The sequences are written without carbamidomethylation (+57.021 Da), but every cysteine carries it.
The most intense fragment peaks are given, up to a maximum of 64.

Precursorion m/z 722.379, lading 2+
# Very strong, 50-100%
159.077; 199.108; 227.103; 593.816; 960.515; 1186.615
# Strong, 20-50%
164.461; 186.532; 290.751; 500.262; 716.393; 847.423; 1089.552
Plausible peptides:
#1 SAVPELMDALAAAGK, good
Molecular formula: C62H106N16O21S | Intensity explained: 86% | Taxon: Caulobacter vibrioides | Order not fixed by the main ion series: S1-A2, D8-K15
Peak identities:
b(2) 159.077
PE-CO internal 199.108
PE internal 227.103
y(12)^2+ 593.816
y(8) 716.393
y(9) 847.423
y(10) 960.515
y(11) 1089.552
y(12) 1186.615

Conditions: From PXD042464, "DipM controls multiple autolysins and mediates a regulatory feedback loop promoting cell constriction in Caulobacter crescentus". Sample source (organism): Caulobacter vibrioides. Conditions of this sample: strain: NA1000 derivative; material: cells; extract: anti-FLAG co-immunoprecipitation after formaldehyde crosslinking. Peptides were produced with trypsin as the protease. Instrument and fragmentation method: Q Exactive Plus, HCD.